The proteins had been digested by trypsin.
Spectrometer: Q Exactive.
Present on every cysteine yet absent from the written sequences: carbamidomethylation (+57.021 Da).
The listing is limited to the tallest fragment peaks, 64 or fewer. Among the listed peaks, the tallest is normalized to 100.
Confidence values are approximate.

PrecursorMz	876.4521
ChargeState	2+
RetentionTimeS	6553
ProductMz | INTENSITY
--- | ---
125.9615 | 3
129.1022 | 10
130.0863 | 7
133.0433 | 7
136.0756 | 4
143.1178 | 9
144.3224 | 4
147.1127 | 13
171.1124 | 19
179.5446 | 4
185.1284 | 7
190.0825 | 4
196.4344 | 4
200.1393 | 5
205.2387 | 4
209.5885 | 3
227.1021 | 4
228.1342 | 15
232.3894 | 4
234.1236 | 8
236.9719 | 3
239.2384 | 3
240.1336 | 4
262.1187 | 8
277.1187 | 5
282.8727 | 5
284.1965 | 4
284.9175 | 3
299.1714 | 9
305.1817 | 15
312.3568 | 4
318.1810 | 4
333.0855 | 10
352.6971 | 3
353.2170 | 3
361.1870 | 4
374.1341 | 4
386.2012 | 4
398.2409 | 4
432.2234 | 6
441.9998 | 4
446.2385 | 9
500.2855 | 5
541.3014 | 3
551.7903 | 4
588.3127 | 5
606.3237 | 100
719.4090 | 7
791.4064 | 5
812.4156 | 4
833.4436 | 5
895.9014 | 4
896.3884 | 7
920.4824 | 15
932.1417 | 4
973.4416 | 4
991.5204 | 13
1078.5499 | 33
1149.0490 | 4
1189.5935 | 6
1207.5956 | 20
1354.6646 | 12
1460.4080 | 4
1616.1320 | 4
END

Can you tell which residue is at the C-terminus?
That is lysine (K).

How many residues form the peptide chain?
It contains 17 residues.

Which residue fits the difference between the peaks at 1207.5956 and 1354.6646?
The gap equals 147.0690 and corresponds to phenylalanine (F), which has a residue mass of 147.0684.

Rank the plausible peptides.
VALNFESASNLPGFSAK (99%)

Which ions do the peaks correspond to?
y1-H2O (129.1022) | y1-NH3 (130.0863) | a2 (143.1178) | y1 (147.1127) | b2 (171.1124) | internal AL (185.1284) | y2-H2O (200.1393) | internal LN (228.1342) | internal NF-CO (234.1236) | internal NF (262.1187) | internal FE (277.1187) | b3 (284.1965) | internal ALN (299.1714) | y3 (305.1817) | internal ASNL (386.2012) | b4 (398.2409) | internal ALNF (446.2385) | y6-H2O (588.3127) | y6 (606.3237) | y7 (719.4090) | y8 (833.4436) | y9 (920.4824) | y10 (991.5204) | y11 (1078.5499) | y12-H2O (1189.5935) | y12 (1207.5956) | y13 (1354.6646)

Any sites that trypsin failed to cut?
Missed sites: 0.